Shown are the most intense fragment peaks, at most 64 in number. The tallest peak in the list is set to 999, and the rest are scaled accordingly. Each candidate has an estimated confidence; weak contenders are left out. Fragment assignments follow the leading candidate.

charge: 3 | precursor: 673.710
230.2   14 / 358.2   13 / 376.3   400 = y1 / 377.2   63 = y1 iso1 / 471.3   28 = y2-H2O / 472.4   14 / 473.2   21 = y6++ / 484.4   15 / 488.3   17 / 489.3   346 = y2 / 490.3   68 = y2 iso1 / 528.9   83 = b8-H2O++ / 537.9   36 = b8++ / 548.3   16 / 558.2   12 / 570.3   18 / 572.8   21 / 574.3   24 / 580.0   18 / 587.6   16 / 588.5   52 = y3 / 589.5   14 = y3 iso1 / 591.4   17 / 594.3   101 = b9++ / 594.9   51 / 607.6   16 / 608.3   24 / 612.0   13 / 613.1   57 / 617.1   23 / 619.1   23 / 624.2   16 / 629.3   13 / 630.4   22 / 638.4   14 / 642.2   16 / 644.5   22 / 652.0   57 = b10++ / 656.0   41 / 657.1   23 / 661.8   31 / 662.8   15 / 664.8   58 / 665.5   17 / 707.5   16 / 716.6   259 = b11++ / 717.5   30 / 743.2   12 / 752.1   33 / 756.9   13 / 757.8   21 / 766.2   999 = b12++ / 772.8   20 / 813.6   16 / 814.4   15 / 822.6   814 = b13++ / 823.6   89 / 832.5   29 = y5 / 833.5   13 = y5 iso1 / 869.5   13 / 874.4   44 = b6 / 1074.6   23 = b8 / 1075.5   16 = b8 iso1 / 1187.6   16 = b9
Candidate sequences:
#1 [TMT6plex]-AQEANMSLLDEVLK[TMT6plex] (0.99)
PTMs: a TMT 6/10/11-plex tag on the N-terminus and a TMT 6/10/11-plex tag on K14
Share of listed intensity explained: 78%
Bonds covered: 7 of 13
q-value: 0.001
Protein: Alpha-aminoadipic semialdehyde synthase, mitochondrial (Aass, A2VCW9)
Position in protein: 115-128
Protein's organism: Rattus norvegicus
Neutral mass: 2018.108 Da
Stretches of unproven order: A1-M6, S7-L8

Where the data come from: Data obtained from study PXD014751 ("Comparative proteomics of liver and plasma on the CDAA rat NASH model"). Sample from Rattus norvegicus. Conditions of this sample: strain: Han Wistar (RjHan:WI); time: 12 weeks on diet; diet: CDAA and CSAA animals mixed in one TMT plex. Digestion protease: trypsin. The peptide ions were fragmented by CID; the mass spectrometer was Orbitrap Fusion Lumos. The fragment scans are low resolution (about ±0.5 m/z).